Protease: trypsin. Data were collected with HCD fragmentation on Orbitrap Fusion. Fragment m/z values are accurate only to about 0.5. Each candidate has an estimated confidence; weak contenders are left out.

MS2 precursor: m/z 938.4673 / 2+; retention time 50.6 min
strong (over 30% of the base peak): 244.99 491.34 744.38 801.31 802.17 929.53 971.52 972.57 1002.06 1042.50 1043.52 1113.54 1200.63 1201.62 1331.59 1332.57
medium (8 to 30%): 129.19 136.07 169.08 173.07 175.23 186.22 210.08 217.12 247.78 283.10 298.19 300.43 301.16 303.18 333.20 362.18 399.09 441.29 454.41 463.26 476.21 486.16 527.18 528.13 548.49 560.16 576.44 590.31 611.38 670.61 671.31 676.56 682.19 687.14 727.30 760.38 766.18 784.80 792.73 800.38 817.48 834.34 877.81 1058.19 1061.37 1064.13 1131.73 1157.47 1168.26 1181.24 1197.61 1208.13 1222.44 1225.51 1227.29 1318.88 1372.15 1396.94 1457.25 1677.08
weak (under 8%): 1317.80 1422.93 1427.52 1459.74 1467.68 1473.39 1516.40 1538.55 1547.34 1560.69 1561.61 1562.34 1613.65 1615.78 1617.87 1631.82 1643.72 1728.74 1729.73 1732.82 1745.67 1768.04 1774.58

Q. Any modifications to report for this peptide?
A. No modifications to list.

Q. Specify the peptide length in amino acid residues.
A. It has 19 residues.

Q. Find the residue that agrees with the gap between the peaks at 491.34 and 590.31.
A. Taking the difference yields 98.97, in agreement with valine (V), residue mass 99.07.

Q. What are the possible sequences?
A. LMATQMSAAGIGPGVEQSK (confident, 99%)

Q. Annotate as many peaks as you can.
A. 217.12 -> a2 or y2-17 | 244.99 -> b2 | 298.19 -> b3-18 | 362.18 -> y3 | 399.09 -> b4-18 | 486.16 -> y10^2 | 491.34 -> y4 | 527.18 -> b5-18 | 590.31 -> y5 | 727.30 -> y7-17 | 744.38 -> y7 | 801.31 -> y8 | 802.17 -> y8 isotope | 834.34 -> b8 | 929.53 -> parent-18^2 | 971.52 -> y10 | 972.57 -> y10 isotope | 1042.50 -> y11 | 1043.52 -> y11 isotope | 1113.54 -> y12 | 1200.63 -> y13 | 1201.62 -> y13 isotope | 1331.59 -> y14 | 1332.57 -> y14 isotope | 1459.74 -> y15 | 1560.69 -> y16 | 1561.61 -> y16 isotope | 1613.65 -> y17-18 | 1631.82 -> y17 | 1745.67 -> y18-17

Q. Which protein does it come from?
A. Symplekin (sympk, Q7ZYV9), residues 440 to 458.

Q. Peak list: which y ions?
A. y3, y4, y5, y7, y8, y10, y11, y12, y13, y14, y15, y16 and y17.

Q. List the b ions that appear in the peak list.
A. b2 and b8.

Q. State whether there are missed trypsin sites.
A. No missed cleavages.